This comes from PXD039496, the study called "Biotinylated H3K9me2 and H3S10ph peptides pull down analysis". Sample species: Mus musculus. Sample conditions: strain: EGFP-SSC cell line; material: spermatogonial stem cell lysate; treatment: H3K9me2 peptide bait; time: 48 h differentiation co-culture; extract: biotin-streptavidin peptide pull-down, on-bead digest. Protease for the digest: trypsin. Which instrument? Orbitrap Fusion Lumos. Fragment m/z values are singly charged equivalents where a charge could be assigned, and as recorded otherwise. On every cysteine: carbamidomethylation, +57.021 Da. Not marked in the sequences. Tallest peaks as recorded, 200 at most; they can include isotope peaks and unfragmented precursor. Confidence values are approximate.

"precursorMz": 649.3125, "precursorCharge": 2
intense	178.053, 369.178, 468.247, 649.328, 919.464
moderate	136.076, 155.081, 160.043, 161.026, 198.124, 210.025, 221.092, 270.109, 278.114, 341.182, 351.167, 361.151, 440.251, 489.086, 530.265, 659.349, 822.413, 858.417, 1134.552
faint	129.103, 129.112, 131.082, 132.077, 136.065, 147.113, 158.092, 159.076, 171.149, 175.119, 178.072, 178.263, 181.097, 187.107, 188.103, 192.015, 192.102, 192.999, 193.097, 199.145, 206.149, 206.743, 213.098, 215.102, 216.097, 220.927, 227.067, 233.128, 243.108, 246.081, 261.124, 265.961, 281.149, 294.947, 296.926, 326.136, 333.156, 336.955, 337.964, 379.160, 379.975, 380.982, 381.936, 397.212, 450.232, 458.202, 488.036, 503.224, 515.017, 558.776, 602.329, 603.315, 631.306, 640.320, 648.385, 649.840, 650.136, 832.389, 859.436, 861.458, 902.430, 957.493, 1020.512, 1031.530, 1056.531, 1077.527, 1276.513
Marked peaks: 175.12 -> y1 +R; 602.33 -> y5; 659.35 -> y6 +G; 822.41 -> y7 +Y; 919.46 -> y8 +P; 1020.51 -> y9 +T; 1077.53 -> y10 +G; 1134.55 -> y11 +G; 221.09 -> b2 +YG; 278.11 -> b3 +G; 379.16 -> b4 +T; 158.09 -> y1-NH3; 902.43 -> y8-NH3; 530.27 -> y10-H2O(2+); 558.78 -> y11-H2O(2+); 361.15 -> b4-H2O; 458.20 -> b5-H2O; 193.10 -> a2; 351.17 -> a4; 216.10 -> int GGT; 243.11 -> int GGQ; 503.22 -> int PYGGQ; 129.11 -> immonium R; 136.08 -> immonium Y
Possible identities:
#1 YGGTPYGGQIER | near certain
Modifications: none | Theoretical neutral mass: 1296.6099 Da | Precursor error: +0.4 ppm | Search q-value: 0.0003 | From protein: Nucleolar RNA helicase 2 (Ddx21, Q9JIK5) | Neutral mass: 1296.610 Da | Specificity: one end was not made by the enzyme